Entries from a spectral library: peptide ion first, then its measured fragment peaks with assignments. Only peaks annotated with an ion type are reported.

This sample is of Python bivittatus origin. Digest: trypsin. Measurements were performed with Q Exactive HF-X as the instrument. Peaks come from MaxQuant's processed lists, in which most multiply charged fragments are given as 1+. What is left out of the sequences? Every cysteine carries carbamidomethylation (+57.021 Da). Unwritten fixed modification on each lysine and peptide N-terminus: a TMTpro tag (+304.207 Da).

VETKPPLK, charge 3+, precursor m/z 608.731
1420.903	6 = y7
1373.864	6 = b7
1291.858	4 = y6
1190.812	4 = y5
1066.674	28 = b4
1038.680	11 = a4
758.510	100 = y4
661.457	22 = y3
634.372	8 = b3
564.404	5 = y2
533.325	10 = b2
451.320	21 = y1
404.283	18 = b1
376.288	8 = a1
305.214	19 = whole tag
How sure: 99%

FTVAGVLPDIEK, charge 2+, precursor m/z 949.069
1245.738	19 = y9
1204.690	12 = b9
1018.611	34 = y6
992.609	24 = b7
905.526	100 = y5
880.529	35 = b6 M+1
879.526	31 = b6
851.532	14 = a6
808.474	6 = y4
780.457	40 = b5
723.437	30 = b4
693.446	35 = y3
652.399	33 = b3
634.388	7 = b3-H2O
580.363	26 = y2
562.353	5 = y2-H2O
553.330	30 = b2
452.283	36 = b1
451.320	66 = y1
424.288	11 = a1
305.214	28 = whole tag
120.081	15 = immonium F
How sure: 99%

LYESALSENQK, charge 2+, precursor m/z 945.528
1890.049	100 = parent
1472.757	11 = y10
1439.734	6 = b10
1311.682	4 = b9
1309.694	6 = y9
1197.634	6 = b8
1180.651	11 = y8
1093.619	6 = y7
1068.591	6 = b7
1022.582	9 = y6
981.559	17 = b6
936.524	4 = parent-H2O(2+)
909.497	19 = y5
868.475	18 = b5
850.465	4 = b5-H2O
840.481	3 = a5
822.466	7 = y4
797.438	12 = b4
710.405	17 = b3
693.423	14 = y3
682.411	3 = a3
581.363	12 = b2
579.380	8 = y2
451.320	18 = y1
418.299	32 = b1
390.304	11 = a1
305.215	15 = whole tag
How sure: 99%